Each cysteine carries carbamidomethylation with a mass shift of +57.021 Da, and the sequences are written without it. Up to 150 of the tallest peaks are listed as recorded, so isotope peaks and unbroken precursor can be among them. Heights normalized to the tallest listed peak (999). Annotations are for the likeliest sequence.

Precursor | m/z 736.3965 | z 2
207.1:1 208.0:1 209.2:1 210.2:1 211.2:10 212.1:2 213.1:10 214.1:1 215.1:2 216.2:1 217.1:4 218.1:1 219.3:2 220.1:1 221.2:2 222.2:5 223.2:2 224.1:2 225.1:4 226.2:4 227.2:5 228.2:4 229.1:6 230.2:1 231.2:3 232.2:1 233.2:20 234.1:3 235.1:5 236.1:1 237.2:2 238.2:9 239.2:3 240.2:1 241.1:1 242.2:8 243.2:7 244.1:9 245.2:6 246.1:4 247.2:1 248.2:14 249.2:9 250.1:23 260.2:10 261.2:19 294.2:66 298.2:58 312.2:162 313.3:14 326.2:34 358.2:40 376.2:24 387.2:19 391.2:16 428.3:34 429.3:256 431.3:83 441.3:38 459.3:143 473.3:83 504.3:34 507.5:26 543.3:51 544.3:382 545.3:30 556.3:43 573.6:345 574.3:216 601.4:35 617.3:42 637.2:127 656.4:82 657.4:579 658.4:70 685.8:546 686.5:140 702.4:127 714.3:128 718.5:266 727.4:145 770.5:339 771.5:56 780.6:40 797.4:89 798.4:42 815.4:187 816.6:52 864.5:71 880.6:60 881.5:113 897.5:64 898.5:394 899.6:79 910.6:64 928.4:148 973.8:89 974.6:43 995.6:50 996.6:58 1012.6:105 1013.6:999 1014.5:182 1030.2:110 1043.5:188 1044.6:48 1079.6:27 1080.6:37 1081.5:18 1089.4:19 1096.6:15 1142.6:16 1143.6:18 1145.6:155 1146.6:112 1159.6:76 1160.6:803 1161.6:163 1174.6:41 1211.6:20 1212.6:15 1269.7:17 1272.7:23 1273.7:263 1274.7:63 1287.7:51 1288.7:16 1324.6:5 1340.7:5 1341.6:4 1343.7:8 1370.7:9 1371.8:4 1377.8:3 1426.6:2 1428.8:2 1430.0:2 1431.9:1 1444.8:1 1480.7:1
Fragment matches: [(298.2, "y2 +LR(+10.01)"), (429.3, "y3 +M"), (544.3, "y4 +D"), (657.4, "y5 +I"), (770.5, "y6 +I"), (898.5, "y7 +Q"), (1013.6, "y8 +D"), (507.5, "y8 2+"), (1160.6, "y9 +F"), (1273.7, "y10 +L"), (685.8, "y11 2+ +P"), (312.2, "b3 +TPL"), (459.3, "b4 +F"), (574.3, "b5 +D"), (702.4, "b6 +Q"), (815.4, "b7 +I"), (928.4, "b8 +I"), (1043.5, "b9 +D"), (1174.6, "b10 +M"), (1287.7, "b11 +L"), (880.6, "y7-H2O"), (881.5, "y7-NH3"), (995.6, "y8-H2O"), (996.6, "y8-NH3"), (294.2, "b3-H2O"), (441.3, "b4-H2O"), (556.3, "b5-H2O"), (797.4, "b7-H2O"), (910.6, "b8-H2O"), (431.3, "a4"), (727.4, "prec-H2O 2+"), (545.3, "y4 iso1"), (658.4, "y5 iso1"), (771.5, "y6 iso1"), (816.6, "b7 iso1"), (899.6, "y7 iso1"), (1014.5, "y8 iso1"), (1044.6, "b9 iso1"), (1161.6, "y9 iso1"), (1274.7, "y10 iso1"), (1288.7, "b11 iso1")]
Sequence: TPLFDQIIDMLR(+10.01)
Assignment confidence: 0.99
Calculated monoisotopic mass: 1470.7780 Da | Error: +0.3 ppm | Intensity explained: 72% | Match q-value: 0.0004 | Protein match: Delta-1-pyrroline-5-carboxylate synthase (ALDH18A1, P54886) | Protein positions: 627-638 | Taxon: Homo sapiens | Order not fixed by the main ion series: none

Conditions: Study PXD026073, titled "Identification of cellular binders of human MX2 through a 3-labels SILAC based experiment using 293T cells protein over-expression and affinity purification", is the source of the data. This one is from Homo sapiens. The sample: strain: 293T; material: cell lysate; extract: streptavidin affinity purification. Proteins were cut into peptides with trypsin. MS/MS acquired on LTQ Orbitrap Velos. MS2 resolution: low (0.5 m/z tolerance).